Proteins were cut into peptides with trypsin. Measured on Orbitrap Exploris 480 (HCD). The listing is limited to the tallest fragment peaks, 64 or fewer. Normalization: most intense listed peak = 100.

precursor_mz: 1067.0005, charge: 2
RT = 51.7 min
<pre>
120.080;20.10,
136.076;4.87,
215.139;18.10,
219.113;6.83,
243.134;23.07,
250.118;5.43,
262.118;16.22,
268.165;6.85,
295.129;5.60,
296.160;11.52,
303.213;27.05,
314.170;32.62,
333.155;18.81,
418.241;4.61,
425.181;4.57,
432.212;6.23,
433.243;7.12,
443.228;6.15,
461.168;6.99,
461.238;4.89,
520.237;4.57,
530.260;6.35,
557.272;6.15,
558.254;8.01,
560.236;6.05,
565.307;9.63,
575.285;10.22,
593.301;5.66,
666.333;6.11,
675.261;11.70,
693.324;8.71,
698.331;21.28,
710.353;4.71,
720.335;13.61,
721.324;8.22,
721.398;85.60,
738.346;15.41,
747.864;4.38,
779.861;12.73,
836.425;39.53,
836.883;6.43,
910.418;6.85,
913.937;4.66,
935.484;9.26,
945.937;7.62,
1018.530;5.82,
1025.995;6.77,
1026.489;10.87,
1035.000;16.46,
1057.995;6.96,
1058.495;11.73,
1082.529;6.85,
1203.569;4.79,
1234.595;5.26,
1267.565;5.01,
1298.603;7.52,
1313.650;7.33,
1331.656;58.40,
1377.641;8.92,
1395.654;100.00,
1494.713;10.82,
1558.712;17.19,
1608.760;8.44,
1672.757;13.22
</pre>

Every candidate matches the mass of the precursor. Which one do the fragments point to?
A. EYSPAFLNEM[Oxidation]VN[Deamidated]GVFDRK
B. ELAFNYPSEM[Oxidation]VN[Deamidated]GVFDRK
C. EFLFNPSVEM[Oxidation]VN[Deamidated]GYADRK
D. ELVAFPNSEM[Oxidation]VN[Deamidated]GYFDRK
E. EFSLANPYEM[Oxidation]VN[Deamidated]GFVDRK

(B)
b and y ions matched in the spectrum: 7 for A, 21 for B, 4 for C, 5 for D and 6 for E.

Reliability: 0.99
Ions assigned:
mz,ion
1395.654,y12
721.398,y6
1331.656,y12-CH4SO
836.425,y7
314.170,b3
303.213,y2
243.134,b2
698.331,y12^2
120.080,immonium F
333.155,internal-AFN
215.139,a2
1558.712,y13
1035.000,precursor-CH4SO^2
262.118,internal-FN
738.346,b6
720.335,b6-H2O
1672.757,y14
779.861,y13^2
1058.495,precursor-NH3^2
675.261,internal-PSEM[Oxidation]VN[Deamidated]
296.160,b3-H2O
1494.713,y13-CH4SO
575.285,b5
565.307,y4
935.484,y8
1377.641,y12-H2O
1608.760,y14-CH4SO
721.324,b6-NH3
558.254,b5-NH3
945.937,y16^2
1298.603,y11
433.243,a4
461.168,internal-PSEM[Oxidation]
1057.995,precursor-H2O^2
1082.529,y9
910.418,y15^2
219.113,internal-AF
836.883,y14^2
443.228,b4-H2O
557.272,b5-H2O
666.333,y12-CH4SO^2
560.236,internal-PSEM[Oxidation]V
1018.530,y9-CH4SO
461.238,b4
136.076,immonium Y
710.353,a6
913.937,y16-CH4SO^2
418.241,y3
425.181,internal-FNY
747.864,y13-CH4SO^2